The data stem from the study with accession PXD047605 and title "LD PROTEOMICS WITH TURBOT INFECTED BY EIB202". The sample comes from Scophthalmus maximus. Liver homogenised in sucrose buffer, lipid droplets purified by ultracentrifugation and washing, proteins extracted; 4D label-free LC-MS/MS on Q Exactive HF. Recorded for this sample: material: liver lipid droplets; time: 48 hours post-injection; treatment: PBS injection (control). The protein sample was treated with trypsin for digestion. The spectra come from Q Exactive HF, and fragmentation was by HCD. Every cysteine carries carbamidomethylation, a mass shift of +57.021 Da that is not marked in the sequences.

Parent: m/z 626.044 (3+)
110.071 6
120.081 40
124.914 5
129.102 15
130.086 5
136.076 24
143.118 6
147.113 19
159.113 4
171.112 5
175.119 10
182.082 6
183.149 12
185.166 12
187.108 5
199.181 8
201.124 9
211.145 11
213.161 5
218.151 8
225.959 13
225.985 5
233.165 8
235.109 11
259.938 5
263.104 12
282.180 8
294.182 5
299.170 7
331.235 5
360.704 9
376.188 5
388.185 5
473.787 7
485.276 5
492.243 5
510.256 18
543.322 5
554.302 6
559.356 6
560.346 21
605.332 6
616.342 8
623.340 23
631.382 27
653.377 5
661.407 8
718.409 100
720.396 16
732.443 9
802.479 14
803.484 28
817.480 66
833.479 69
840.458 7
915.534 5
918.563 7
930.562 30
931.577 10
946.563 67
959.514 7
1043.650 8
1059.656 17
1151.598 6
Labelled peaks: {"y1": 147.113, "y2": 218.151, "y3": 331.235, "y5": 560.346, "y6": 631.382, "y7": 718.409, "y8": 817.480, "y9": 930.562, "y10": 1043.650, "b2": 211.145, "b6": 623.340, "b7": 720.396, "b8": 833.479, "b9": 946.563, "b10": 1059.656, "y1-H2O": 129.102, "y1-NH3": 130.086, "y2-NH3": 201.124, "y5-NH3": 543.322, "b6-H2O": 605.332, "a2": 183.149, "a9": 918.563, "internal VS-CO": 159.113, "internal LV-CO": 185.166, "internal VS": 187.108, "internal LV": 213.161, "internal PPV": 294.182, "internal SATQ": 388.185, "internal PPVSE": 510.256}
Peptide matches:
#1 LPPVSEPLLLVSATQLAK - very strong
Elemental formula: C87H150N20O25
Calculated mass: 1875.1081 Da
Share of listed intensity explained: 65%
From protein: Fatty acid amide hydrolase 2b (faah2b, A0A8D3A3L4)
Taxon: Scophthalmus maximus
Measured neutral mass: 1875.110 Da